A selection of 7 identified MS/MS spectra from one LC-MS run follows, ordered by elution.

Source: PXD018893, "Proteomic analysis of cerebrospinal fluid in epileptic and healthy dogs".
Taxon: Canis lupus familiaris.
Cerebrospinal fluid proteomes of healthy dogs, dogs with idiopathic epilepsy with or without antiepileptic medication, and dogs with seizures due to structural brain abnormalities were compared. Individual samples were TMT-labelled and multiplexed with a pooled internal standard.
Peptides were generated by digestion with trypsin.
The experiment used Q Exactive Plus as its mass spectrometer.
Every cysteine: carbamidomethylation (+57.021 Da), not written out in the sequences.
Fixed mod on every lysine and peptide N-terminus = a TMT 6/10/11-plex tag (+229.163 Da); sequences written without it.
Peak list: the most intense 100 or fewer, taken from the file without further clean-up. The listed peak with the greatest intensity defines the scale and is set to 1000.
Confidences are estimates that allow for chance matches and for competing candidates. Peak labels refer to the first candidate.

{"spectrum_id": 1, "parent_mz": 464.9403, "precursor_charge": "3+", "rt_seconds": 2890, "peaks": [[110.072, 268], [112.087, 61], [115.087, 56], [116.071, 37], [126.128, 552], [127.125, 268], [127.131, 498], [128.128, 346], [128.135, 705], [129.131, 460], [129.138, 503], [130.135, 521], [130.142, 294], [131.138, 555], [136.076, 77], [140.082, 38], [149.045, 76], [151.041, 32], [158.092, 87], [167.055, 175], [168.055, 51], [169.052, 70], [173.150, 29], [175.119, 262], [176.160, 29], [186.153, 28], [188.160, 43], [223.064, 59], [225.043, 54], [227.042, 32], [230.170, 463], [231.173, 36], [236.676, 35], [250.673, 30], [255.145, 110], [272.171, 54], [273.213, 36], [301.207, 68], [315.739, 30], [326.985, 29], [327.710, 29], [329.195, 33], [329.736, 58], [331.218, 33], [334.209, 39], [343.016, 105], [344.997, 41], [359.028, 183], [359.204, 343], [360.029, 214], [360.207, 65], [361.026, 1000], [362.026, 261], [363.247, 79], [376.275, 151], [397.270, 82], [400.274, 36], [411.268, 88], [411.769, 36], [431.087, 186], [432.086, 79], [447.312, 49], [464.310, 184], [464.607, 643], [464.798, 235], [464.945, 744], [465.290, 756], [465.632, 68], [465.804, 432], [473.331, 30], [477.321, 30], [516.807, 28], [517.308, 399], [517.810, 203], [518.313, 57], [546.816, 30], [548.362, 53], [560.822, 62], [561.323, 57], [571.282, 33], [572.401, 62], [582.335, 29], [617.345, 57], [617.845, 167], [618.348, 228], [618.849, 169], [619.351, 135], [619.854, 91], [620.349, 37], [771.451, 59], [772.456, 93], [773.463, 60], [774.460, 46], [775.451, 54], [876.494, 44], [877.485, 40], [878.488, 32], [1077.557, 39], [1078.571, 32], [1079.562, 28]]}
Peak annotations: [(112.09, "imm. R-NH3"), (126.13, "tag reporter"), (127.13, "tag reporter"), (127.13, "tag reporter"), (128.13, "tag reporter"), (128.14, "tag reporter"), (129.13, "tag reporter"), (129.14, "tag reporter"), (130.14, "tag reporter"), (130.14, "tag reporter"), (131.14, "tag reporter"), (136.08, "imm. Y"), (158.09, "y1-NH3"), (175.12, "y1"), (230.17, "whole tag"), (231.17, "whole tag isotope"), (255.15, "y2-NH3"), (272.17, "y2"), (273.21, "a1"), (301.21, "b1"), (329.74, "b2++"), (359.20, "y3"), (360.21, "y3 isotope"), (411.27, "b3++"), (411.77, "b3++ isotope"), (464.61, "prec+++"), (464.95, "prec+++ isotope"), (517.31, "b5++"), (517.81, "b5++ isotope"), (518.31, "b5++ 2nd isotope"), (560.82, "b6++"), (561.32, "b6++ isotope"), (571.28, "y5")]
Potential peptides: {"AKYPDSPR as its M+1 isotope": "firm, 99%"}
PTMs: only the fixed ones
Molecular formula: C57[13C]8H104N14[15N]2O17
Backbone bonds with an ion: 6 of 7
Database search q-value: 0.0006

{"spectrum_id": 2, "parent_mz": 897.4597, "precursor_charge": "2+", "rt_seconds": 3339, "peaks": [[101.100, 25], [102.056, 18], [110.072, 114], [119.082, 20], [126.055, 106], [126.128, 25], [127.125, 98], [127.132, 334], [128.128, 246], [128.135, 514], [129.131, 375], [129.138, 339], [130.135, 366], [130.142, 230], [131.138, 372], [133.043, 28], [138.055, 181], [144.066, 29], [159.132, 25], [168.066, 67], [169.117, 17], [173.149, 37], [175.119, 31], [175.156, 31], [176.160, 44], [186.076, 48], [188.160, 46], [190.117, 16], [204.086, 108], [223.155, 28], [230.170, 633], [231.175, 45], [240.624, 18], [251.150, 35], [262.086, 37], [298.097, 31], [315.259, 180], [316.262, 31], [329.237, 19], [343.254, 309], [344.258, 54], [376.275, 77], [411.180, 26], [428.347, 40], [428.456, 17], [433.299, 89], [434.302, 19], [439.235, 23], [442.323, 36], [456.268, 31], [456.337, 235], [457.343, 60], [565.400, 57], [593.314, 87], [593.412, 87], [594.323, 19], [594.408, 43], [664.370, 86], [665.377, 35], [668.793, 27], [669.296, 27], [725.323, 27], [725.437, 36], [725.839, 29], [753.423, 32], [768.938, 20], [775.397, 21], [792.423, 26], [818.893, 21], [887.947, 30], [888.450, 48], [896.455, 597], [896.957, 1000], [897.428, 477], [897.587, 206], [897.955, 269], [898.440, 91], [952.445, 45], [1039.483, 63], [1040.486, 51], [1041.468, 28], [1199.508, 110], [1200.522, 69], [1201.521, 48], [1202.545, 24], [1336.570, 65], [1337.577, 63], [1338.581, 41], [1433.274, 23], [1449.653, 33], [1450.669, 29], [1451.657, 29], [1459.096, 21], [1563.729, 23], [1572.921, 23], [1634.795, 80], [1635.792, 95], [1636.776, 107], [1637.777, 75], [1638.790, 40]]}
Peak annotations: [(110.07, "imm. H"), (126.13, "tag reporter"), (127.13, "tag reporter"), (127.13, "tag reporter"), (128.13, "tag reporter"), (128.14, "tag reporter"), (129.13, "tag reporter"), (129.14, "tag reporter"), (130.14, "tag reporter"), (130.14, "tag reporter"), (131.14, "tag reporter"), (133.04, "imm. C(cam)"), (230.17, "whole tag"), (231.18, "whole tag isotope"), (315.26, "a1"), (316.26, "a1 isotope"), (343.25, "b1"), (344.26, "b1 isotope"), (376.28, "y1"), (411.18, "int(LHC)"), (428.35, "a2"), (433.30, "y2"), (434.30, "y2 isotope"), (456.34, "b2"), (457.34, "b2 isotope"), (565.40, "a3"), (664.37, "y4"), (665.38, "y4 isotope"), (668.79, "y9++"), (669.30, "y9++ isotope"), (725.32, "y10++"), (753.42, "b4"), (775.40, "y5-NH3"), (792.42, "y5"), (887.95, "prec-NH3++"), (888.45, "prec-NH3++ isotope"), (896.46, "prec++"), (896.96, "prec++ isotope"), (952.45, "y6"), (1039.48, "y7"), (1040.49, "y7 isotope"), (1199.51, "y8"), (1336.57, "y9"), (1337.58, "y9 isotope"), (1338.58, "y9 2nd isotope"), (1449.65, "y10")]
Potential peptides: {"ILHCSCQACGK as its M+2 isotope": "firm, 99%"}
PTMs: only the fixed ones
Molecular formula: C68[13C]8H128N20[15N]2O21S3
Backbone bonds with an ion: 9 of 10
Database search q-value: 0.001

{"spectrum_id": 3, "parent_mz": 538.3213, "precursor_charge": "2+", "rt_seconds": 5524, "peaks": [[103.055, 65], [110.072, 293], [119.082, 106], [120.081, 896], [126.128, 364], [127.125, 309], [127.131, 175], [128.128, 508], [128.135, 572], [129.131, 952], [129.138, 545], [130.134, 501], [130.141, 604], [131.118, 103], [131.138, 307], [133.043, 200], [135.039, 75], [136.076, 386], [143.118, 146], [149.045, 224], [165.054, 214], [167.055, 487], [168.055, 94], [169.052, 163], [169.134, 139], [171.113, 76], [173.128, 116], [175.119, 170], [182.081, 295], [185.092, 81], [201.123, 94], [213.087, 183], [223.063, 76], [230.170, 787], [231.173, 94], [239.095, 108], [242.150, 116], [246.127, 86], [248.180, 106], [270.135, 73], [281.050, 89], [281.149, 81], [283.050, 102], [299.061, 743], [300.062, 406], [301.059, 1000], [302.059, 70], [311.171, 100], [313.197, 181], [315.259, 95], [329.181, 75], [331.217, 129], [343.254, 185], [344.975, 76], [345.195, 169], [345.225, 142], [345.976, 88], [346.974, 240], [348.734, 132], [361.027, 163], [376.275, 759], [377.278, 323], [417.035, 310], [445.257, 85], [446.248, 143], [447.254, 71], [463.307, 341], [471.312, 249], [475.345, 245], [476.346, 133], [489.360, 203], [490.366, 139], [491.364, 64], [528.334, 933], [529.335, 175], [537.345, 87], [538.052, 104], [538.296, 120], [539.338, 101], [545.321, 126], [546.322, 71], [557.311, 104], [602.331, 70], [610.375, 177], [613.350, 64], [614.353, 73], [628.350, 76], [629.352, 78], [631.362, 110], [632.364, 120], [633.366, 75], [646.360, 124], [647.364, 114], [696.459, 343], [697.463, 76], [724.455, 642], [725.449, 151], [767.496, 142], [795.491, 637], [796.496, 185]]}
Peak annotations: [(126.13, "tag reporter"), (127.13, "tag reporter"), (127.13, "tag reporter"), (128.13, "tag reporter"), (128.14, "tag reporter"), (129.13, "tag reporter"), (129.14, "tag reporter"), (130.13, "tag reporter"), (130.14, "tag reporter"), (131.14, "tag reporter"), (136.08, "imm. Y"), (182.08, "y1"), (230.17, "whole tag"), (231.17, "whole tag isotope"), (281.15, "y2"), (315.26, "a1"), (343.25, "b1"), (471.31, "b2"), (528.33, "b3"), (529.34, "b3 isotope"), (696.46, "a5"), (697.46, "a5 isotope"), (724.46, "b5"), (767.50, "a6"), (795.49, "b6"), (796.50, "b6 isotope")]
Potential peptides: {"LQGPVAVY": "firm, 99%"}
PTMs: only the fixed ones
Molecular formula: C48[13C]4H83N10[15N]O13
Mass error: +0.4 ppm
Backbone bonds with an ion: 6 of 7
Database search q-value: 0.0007

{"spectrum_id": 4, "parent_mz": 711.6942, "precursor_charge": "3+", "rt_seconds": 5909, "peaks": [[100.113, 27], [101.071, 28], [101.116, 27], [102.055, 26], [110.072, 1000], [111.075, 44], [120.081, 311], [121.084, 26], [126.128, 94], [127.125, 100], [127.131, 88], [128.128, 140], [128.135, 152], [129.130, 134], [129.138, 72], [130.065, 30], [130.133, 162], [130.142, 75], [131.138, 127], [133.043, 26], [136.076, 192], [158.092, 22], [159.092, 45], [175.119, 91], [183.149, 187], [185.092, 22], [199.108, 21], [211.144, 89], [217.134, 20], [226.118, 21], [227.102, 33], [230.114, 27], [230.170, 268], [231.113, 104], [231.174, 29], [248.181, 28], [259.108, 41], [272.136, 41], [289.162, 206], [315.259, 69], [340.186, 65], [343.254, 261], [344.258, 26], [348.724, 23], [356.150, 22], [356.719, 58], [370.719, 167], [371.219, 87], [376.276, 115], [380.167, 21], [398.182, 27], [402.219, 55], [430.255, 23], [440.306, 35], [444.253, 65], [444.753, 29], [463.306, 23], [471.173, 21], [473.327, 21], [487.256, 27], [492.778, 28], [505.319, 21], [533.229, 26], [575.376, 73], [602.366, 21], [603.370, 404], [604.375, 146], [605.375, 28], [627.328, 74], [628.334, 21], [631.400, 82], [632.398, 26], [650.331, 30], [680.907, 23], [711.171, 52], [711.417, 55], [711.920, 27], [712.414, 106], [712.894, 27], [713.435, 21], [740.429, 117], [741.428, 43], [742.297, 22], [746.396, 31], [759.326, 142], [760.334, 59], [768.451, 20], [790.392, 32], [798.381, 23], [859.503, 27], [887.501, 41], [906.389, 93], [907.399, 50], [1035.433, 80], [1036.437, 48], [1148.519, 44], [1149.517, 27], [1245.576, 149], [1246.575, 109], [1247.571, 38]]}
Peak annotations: [(102.06, "imm. E"), (110.07, "imm. H"), (111.08, "imm. H isotope"), (120.08, "imm. F"), (121.08, "imm. F isotope"), (126.13, "tag reporter"), (127.13, "tag reporter"), (127.13, "tag reporter"), (128.13, "tag reporter"), (128.14, "tag reporter"), (129.13, "tag reporter"), (129.14, "tag reporter"), (130.13, "tag reporter"), (130.14, "tag reporter"), (131.14, "tag reporter"), (136.08, "imm. Y"), (158.09, "y1-NH3"), (175.12, "y1"), (183.15, "int(PI-CO)"), (199.11, "int(PE-CO)"), (211.14, "int(PI)"), (227.10, "int(PE)"), (230.17, "whole tag"), (231.17, "whole tag isotope"), (272.14, "y2-NH3"), (289.16, "y2"), (315.26, "a1"), (340.19, "int(PIE)"), (343.25, "b1"), (344.26, "b1 isotope"), (370.72, "b4++"), (371.22, "b4++ isotope"), (380.17, "y6++"), (398.18, "int(PYH)"), (440.31, "b2"), (444.25, "b5++"), (444.75, "b5++ isotope"), (471.17, "int(PEED)"), (487.26, "int(FPIE)"), (492.78, "b6++"), (533.23, "y4"), (575.38, "a3"), (603.37, "b3"), (604.38, "b3 isotope"), (605.38, "b3 2nd isotope"), (740.43, "b4"), (741.43, "b4 isotope"), (742.30, "y6-NH3"), (759.33, "y6"), (760.33, "y6 isotope"), (859.50, "a5"), (887.50, "b5"), (906.39, "y7"), (907.40, "y7 isotope"), (1035.43, "y8"), (1036.44, "y8 isotope"), (1148.52, "y9"), (1149.52, "y9 isotope"), (1245.58, "y10"), (1246.58, "y10 isotope"), (1247.57, "y10 2nd isotope")]
Potential peptides: {"IPYHFPIEFPEEDNR as its M+1 isotope": "firm, 99%"}
PTMs: only the fixed ones
Molecular formula: C97[13C]4H143N22[15N]O28
Backbone bonds with an ion: 12 of 14
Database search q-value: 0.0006

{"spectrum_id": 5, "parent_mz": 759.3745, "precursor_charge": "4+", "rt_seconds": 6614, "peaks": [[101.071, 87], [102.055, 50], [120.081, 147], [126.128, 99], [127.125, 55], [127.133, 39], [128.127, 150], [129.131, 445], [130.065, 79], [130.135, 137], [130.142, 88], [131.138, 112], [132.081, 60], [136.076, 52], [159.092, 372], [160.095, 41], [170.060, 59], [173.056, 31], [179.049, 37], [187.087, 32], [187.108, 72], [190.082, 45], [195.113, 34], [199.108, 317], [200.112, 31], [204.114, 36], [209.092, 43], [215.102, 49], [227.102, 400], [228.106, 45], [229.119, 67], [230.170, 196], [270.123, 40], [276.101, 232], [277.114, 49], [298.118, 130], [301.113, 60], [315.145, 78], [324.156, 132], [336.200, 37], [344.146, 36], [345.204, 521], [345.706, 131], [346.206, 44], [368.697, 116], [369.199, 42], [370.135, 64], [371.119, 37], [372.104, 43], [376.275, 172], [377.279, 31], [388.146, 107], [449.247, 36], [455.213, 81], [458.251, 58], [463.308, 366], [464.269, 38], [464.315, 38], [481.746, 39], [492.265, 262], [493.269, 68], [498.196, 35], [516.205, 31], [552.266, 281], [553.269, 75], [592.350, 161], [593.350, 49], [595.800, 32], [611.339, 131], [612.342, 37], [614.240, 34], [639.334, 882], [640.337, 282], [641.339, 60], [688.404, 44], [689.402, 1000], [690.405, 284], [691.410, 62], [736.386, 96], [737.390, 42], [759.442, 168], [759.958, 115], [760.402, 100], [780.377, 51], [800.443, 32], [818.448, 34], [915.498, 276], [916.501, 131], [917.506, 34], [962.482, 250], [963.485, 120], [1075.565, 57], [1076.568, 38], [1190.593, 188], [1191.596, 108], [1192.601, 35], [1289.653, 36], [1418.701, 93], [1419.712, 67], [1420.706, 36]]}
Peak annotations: [(101.07, "imm. Q"), (102.06, "imm. E"), (120.08, "imm. F"), (126.13, "tag reporter"), (127.13, "tag reporter"), (127.13, "tag reporter"), (128.13, "tag reporter"), (129.13, "tag reporter"), (130.14, "tag reporter"), (130.14, "tag reporter"), (131.14, "tag reporter"), (159.09, "imm. W"), (160.10, "imm. W isotope"), (173.06, "int(N[+0.9840]G)"), (187.11, "int(DV-CO)"), (195.11, "int(PP)"), (199.11, "int(PE-CO)"), (200.11, "int(PE-CO) isotope"), (209.09, "int(PE-H2O)"), (215.10, "int(DV)"), (227.10, "int(PE)"), (228.11, "int(PE) isotope"), (229.12, "int(ID)"), (230.17, "whole tag"), (301.11, "int(N[+0.9840]GQ)"), (315.15, "int(WQ)"), (324.16, "int(PPE)"), (336.20, "y4-H2O++"), (344.15, "int(DVE)"), (345.20, "y4++"), (345.71, "y4++ isotope"), (346.21, "y4++ 2nd isotope"), (376.28, "y1"), (377.28, "y1 isotope"), (388.15, "int(QSN[+0.9840]G)"), (449.25, "y6-H2O++"), (455.21, "int(PEID)"), (458.25, "y6++"), (463.31, "y2"), (464.27, "a2"), (464.32, "y2 isotope"), (492.27, "b2"), (493.27, "b2 isotope"), (552.27, "int(PPEID)"), (553.27, "int(PPEID) isotope"), (592.35, "y3"), (593.35, "y3 isotope"), (611.34, "a3"), (612.34, "a3 isotope"), (639.33, "b3"), (640.34, "b3 isotope"), (641.34, "b3 2nd isotope"), (689.40, "y4"), (690.41, "y4 isotope"), (691.41, "y4 2nd isotope"), (736.39, "b4"), (737.39, "b4 isotope"), (818.45, "y5"), (915.50, "y6"), (916.50, "y6 isotope"), (917.51, "y6 2nd isotope"), (962.48, "b6"), (963.49, "b6 isotope"), (1075.57, "b7"), (1076.57, "b7 isotope"), (1190.59, "b8"), (1191.60, "b8 isotope"), (1192.60, "b8 2nd isotope"), (1289.65, "b9"), (1418.70, "b10"), (1419.71, "b10 isotope"), (1420.71, "b10 2nd isotope")]
Potential peptides: {"DFFPPEIDVEWQSN[+0.9840]GQPEPESK": "good, 85%"}
PTMs: deamidation on N14
Molecular formula: C132[13C]8H202N28[15N]2O45
Mass error: +1.3 ppm
Backbone bonds with an ion: 14 of 21

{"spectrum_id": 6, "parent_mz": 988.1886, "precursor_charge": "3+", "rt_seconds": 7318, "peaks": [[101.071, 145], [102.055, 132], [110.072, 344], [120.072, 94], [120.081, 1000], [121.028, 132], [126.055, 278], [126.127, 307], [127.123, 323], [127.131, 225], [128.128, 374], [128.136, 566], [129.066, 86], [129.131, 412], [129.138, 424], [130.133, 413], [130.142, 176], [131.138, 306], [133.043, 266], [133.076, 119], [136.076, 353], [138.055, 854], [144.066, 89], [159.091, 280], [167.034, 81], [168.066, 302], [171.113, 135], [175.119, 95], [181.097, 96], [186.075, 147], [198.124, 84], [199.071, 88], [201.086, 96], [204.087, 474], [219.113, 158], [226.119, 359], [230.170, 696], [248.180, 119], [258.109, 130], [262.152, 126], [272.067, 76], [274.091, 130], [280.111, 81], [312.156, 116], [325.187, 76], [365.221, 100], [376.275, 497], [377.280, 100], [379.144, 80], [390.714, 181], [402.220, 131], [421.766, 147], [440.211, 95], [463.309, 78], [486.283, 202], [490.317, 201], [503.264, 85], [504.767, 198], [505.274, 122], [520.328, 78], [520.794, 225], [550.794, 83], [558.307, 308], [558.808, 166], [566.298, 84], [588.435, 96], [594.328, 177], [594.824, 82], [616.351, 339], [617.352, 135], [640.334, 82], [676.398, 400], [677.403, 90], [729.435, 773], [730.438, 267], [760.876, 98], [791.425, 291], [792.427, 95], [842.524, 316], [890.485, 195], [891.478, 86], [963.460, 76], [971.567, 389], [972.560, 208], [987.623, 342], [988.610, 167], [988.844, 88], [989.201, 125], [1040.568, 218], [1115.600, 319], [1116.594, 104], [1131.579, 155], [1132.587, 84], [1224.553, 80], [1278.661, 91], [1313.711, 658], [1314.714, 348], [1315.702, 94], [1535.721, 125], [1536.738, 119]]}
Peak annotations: [(101.07, "imm. Q"), (102.06, "imm. E"), (120.08, "imm. F"), (126.13, "tag reporter"), (127.12, "tag reporter"), (127.13, "tag reporter"), (128.13, "tag reporter"), (128.14, "tag reporter"), (129.13, "tag reporter"), (129.14, "tag reporter"), (130.13, "tag reporter"), (130.14, "tag reporter"), (131.14, "tag reporter"), (133.04, "imm. C(cam)"), (159.09, "imm. W"), (230.17, "whole tag"), (258.11, "int(AEG)"), (325.19, "int(PQV)"), (376.28, "y1"), (377.28, "y1 isotope"), (379.14, "int(CFA)"), (402.22, "b2"), (440.21, "int(PQVD)"), (490.32, "y2"), (503.26, "b3"), (558.31, "y7++"), (558.81, "y7++ isotope"), (616.35, "b4"), (617.35, "b4 isotope"), (676.40, "y3"), (677.40, "y3 isotope"), (729.44, "b5"), (730.44, "b5 isotope"), (791.43, "y4"), (792.43, "y4 isotope"), (842.52, "b6"), (890.49, "y5"), (971.57, "b7"), (1115.60, "y7"), (1116.59, "y7 isotope"), (1131.58, "b8"), (1132.59, "b8 isotope"), (1278.66, "b9"), (1313.71, "y9"), (1314.71, "y9 isotope")]
Potential peptides: {"GDTLLLECFAEGLPTPQVDWNK as its M+1 isotope": "firm, 99%"}
PTMs: only the fixed ones
Molecular formula: C128[13C]8H211N29[15N]2O40S
Backbone bonds with an ion: 15 of 21
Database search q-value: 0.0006

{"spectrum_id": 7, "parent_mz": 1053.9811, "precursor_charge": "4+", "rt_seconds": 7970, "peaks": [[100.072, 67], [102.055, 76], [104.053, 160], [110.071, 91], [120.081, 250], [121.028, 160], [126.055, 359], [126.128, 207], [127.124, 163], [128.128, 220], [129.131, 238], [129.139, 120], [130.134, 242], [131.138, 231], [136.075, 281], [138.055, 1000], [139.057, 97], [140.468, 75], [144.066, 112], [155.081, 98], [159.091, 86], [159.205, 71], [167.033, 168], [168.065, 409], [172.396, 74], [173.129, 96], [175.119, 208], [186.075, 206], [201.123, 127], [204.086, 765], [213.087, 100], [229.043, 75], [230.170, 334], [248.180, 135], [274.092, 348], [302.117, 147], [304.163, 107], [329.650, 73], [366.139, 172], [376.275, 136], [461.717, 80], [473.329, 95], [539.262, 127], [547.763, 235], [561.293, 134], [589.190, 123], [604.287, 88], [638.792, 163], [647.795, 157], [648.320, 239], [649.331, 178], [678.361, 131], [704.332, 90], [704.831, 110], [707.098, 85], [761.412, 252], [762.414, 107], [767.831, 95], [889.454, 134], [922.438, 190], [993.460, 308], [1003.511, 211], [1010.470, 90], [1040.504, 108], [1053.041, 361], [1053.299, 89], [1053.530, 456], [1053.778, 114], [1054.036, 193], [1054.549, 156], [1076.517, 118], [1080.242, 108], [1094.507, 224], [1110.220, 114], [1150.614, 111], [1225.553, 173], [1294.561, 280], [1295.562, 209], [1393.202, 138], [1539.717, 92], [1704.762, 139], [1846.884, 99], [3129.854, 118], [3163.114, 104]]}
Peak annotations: [(102.06, "imm. E"), (104.05, "imm. M"), (120.08, "imm. F"), (126.13, "tag reporter"), (127.12, "tag reporter"), (128.13, "tag reporter"), (129.13, "tag reporter"), (129.14, "tag reporter"), (130.13, "tag reporter"), (131.14, "tag reporter"), (136.08, "imm. Y"), (175.12, "y1"), (230.17, "whole tag"), (304.16, "y2"), (561.29, "y5"), (589.19, "int(PDTCD)"), (648.32, "y6"), (678.36, "b4"), (761.41, "y7"), (762.41, "y7 isotope"), (889.45, "y8"), (922.44, "b6"), (993.46, "b7"), (1003.51, "y9"), (1076.52, "b8-H2O"), (1094.51, "b8"), (1225.55, "b9"), (1294.56, "b10-H2O"), (1295.56, "b10-H2O isotope"), (1704.76, "y15")]
Potential peptides: {"YLGDEDATMSILDISMMTGFSPDTCDLNQLSSGIER as its M+1 isotope": "good, 85%"}
PTMs: only the fixed ones
Molecular formula: C174[13C]4H284N43[15N]O65S4
Backbone bonds with an ion: 13 of 35
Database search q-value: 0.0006